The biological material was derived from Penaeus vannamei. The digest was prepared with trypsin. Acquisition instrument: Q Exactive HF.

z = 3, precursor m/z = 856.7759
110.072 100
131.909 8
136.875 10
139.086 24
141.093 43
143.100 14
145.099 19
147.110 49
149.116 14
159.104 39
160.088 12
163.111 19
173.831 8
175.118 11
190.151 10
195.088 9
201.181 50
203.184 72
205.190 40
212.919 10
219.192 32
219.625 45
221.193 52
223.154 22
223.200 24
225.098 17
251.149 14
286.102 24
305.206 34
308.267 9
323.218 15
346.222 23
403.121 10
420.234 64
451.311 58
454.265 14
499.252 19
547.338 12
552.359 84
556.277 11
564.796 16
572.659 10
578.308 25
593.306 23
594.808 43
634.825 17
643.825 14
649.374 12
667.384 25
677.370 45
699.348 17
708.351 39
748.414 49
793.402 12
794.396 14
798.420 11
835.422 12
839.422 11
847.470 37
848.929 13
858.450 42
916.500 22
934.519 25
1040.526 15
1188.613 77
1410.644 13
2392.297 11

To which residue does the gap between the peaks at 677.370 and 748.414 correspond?
Difference 71.044, in line with alanine (A) (residue mass 71.037).

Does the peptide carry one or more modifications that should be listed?
Reportable modification: yes; an iTRAQ 8-plex tag on the N-terminus, deamidation on N18 and an iTRAQ 8-plex tag on K20.

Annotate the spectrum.
y1 451.311 | y2 552.359 | y3 667.384 | y4 798.420 | y7 1040.526 | b1 420.234 | b3 578.308 | b4 677.370 | b5 748.414 | b6 847.470 | b7 934.519 | b9²⁺ 564.796 | b10²⁺ 593.306 | b11²⁺ 643.825 | b12²⁺ 708.351 | b14²⁺ 793.402 | y3-H2O 649.374 | b7-H2O 916.500 | b11-H2O²⁺ 634.825 | b12-H2O²⁺ 699.348 | b15-NH3²⁺ 848.929 | int(SH) 225.098 | imm(H) 110.072

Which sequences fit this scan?
1. (itraq8)-DGTVAVSHGGTELGQGMN(deam)TK(itraq8) - 99%

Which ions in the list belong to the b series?
b1, b3, b4, b5, b6, b7, b9, b10, b11, b12 and b14.

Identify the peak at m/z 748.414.
The identity of the m/z 748.414 peak is b5: the first 5 residues (DGTVA), charge 1+.

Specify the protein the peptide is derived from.
FAD-binding PCMH-type domain-containing protein (C7M84_017304, A0A3R7PZQ0), residues 1312 to 1331; it is shared, with other genes numbering 1.

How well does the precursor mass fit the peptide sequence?
The calculated m/z comes out at 856.7776, for an error of -2.0 ppm.